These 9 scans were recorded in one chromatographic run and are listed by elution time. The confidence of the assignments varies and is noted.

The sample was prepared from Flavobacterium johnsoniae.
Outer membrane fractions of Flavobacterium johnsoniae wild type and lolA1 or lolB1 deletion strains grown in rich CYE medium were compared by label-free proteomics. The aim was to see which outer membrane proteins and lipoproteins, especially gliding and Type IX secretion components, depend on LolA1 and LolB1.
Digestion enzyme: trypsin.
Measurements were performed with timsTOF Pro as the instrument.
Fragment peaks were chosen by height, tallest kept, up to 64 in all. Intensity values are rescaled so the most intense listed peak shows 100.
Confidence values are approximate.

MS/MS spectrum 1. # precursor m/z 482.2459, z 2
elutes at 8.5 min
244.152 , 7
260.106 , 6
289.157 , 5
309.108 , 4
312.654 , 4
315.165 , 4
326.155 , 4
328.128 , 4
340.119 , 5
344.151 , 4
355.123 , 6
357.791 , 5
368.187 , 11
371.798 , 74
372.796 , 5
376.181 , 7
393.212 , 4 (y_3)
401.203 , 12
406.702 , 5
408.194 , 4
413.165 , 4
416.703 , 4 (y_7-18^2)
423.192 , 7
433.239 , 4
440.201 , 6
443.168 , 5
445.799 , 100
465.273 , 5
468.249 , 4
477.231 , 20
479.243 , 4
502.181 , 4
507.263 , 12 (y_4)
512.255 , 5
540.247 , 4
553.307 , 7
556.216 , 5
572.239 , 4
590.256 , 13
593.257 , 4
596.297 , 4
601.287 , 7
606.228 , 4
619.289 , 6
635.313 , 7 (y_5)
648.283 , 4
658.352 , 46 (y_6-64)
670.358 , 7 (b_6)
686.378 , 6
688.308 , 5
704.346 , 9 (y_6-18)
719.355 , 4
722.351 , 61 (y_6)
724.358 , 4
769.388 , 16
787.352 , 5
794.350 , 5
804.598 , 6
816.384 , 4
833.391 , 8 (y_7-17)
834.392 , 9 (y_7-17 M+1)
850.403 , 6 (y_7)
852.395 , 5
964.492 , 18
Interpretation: LQSQNVM(ox)K
Posterior probability: 90%

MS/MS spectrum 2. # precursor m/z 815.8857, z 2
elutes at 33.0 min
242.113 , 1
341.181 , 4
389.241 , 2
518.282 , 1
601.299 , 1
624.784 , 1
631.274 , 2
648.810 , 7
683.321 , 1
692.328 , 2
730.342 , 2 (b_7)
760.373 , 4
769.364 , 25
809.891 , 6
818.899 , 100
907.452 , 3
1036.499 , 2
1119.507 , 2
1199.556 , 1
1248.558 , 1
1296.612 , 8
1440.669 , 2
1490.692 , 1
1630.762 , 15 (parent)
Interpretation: NSDKLGDFEDYSLK
Posterior probability: 60%

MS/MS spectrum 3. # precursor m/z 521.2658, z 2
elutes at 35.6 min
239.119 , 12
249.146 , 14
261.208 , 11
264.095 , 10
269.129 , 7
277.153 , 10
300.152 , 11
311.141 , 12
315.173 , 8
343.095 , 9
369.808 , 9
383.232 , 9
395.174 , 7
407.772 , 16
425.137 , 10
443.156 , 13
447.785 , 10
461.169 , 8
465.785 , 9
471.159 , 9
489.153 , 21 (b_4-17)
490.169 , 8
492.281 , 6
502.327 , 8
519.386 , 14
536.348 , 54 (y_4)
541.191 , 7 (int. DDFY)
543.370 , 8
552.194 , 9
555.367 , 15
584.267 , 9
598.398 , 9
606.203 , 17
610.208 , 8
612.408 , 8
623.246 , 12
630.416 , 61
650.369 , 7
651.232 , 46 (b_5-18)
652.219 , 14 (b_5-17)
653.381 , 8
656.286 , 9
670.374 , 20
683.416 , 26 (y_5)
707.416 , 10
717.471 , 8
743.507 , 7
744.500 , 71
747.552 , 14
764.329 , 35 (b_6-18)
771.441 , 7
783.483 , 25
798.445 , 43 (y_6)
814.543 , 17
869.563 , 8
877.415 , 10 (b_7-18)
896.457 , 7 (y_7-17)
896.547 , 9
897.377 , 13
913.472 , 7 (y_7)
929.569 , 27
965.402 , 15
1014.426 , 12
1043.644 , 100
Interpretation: QDDFYIIK
Posterior probability: 99%
Likely co-fragmented peptide: LDAIKEILK (2+, m/z 521.83): 502.327 = y_4, 630.416 = y_5, 670.374 = b_6, 743.507 = y_6, 814.543 = y_7, 896.547 = b_8, 929.569 = y_8

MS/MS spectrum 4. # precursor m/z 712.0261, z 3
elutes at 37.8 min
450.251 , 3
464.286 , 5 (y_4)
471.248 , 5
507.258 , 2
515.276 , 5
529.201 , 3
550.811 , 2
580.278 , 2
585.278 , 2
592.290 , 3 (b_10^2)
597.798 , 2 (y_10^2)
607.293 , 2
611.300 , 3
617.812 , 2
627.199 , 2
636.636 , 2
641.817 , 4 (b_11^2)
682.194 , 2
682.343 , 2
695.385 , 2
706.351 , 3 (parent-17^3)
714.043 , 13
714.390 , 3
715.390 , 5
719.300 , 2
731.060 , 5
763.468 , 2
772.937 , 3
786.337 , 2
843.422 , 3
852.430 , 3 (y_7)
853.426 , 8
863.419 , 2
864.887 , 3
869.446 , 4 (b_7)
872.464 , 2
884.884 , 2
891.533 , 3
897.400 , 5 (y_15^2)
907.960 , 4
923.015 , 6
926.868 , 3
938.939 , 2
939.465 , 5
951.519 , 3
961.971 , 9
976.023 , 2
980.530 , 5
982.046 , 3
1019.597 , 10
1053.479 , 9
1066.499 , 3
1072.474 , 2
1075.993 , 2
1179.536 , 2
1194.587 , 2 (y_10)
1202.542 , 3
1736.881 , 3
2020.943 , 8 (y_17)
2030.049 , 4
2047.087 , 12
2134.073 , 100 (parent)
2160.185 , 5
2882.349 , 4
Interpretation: IVKDEHFAQDVMQEGFLK
Posterior probability: 90%

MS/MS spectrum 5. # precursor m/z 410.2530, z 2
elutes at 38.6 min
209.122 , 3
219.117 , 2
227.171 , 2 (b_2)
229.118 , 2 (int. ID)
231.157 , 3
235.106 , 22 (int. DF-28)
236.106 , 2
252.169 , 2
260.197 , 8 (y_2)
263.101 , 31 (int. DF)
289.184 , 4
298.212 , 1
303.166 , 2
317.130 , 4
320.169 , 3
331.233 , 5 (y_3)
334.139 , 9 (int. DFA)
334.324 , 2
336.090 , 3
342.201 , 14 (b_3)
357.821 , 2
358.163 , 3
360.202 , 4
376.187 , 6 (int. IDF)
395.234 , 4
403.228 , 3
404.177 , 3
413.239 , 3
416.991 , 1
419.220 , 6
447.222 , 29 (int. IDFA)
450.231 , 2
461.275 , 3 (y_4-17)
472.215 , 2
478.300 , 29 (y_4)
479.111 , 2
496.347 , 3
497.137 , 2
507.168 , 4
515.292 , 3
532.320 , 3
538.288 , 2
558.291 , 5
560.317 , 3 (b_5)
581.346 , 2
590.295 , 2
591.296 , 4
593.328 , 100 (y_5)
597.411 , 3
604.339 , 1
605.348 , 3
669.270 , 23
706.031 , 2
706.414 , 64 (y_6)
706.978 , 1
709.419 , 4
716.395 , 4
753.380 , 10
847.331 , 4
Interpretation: LIDFALK
Posterior probability: 99%

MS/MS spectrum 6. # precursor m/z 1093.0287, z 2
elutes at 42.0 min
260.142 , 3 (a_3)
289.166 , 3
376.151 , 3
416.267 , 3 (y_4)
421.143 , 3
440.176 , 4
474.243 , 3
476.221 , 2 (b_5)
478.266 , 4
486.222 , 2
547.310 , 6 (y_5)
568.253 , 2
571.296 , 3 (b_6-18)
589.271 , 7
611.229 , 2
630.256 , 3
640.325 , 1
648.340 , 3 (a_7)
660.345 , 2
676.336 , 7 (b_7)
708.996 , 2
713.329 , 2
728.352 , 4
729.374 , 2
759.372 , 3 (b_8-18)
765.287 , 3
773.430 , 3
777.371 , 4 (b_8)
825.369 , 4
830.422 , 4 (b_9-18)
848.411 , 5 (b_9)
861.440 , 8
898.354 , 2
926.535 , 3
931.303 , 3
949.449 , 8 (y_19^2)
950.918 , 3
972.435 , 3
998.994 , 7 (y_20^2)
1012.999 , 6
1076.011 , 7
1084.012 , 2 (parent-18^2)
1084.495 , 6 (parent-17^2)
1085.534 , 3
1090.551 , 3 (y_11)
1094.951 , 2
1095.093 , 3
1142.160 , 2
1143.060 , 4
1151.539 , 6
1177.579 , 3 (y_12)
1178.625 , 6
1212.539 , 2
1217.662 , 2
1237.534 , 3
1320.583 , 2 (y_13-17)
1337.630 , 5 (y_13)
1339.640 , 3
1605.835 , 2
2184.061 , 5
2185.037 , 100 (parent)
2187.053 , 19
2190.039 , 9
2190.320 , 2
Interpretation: GMVSTISTAC(cam)SSAANSIMLGAR
Posterior probability: 90%

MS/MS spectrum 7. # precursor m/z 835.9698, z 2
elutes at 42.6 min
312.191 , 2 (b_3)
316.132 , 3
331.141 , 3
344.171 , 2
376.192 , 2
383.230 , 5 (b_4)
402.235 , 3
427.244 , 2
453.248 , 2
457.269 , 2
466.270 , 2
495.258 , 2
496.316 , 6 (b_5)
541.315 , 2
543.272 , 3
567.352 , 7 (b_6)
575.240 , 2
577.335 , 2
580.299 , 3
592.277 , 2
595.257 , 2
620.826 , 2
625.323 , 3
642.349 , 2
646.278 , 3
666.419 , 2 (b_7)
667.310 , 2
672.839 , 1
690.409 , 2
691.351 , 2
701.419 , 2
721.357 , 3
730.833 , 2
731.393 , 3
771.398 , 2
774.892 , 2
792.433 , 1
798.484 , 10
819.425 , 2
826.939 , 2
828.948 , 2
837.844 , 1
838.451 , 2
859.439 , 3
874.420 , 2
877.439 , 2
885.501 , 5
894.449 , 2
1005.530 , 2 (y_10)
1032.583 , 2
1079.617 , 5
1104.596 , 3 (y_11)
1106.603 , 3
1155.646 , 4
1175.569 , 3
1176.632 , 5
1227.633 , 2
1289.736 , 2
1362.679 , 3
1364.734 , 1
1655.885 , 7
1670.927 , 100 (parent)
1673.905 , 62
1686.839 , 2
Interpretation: TPLAIAVDNSSSIAALK
Posterior probability: 90%

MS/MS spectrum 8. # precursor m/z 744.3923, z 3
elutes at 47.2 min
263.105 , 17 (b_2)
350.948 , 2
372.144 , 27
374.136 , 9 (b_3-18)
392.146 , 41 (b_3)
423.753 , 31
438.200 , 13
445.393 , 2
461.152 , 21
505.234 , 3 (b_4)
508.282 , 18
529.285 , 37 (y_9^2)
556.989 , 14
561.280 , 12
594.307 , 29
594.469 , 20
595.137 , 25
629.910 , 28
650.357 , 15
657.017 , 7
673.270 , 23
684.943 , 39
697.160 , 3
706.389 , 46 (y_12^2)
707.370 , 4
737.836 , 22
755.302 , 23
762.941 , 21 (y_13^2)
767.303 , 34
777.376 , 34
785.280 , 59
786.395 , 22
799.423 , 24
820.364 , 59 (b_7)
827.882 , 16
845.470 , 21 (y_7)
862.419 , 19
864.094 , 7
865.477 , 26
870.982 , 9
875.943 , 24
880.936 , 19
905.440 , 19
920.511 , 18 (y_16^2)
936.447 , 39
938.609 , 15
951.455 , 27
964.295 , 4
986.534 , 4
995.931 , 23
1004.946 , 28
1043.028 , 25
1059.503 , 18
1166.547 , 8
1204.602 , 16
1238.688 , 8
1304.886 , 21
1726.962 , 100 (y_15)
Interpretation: FDEISDLIIQPDVISDQKR
Posterior probability: 90%

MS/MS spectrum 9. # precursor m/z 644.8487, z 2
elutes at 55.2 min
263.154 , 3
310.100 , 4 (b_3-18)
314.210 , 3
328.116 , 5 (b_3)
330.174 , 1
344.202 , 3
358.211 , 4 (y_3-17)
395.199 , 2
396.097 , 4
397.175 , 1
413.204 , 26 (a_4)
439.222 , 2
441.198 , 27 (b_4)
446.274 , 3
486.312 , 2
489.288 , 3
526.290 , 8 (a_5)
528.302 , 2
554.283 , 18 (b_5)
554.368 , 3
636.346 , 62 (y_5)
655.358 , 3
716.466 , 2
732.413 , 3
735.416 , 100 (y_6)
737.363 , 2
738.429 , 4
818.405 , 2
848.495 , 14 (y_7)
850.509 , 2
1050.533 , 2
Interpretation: (pyro)-QTDLIVFNLSR
Posterior probability: 90%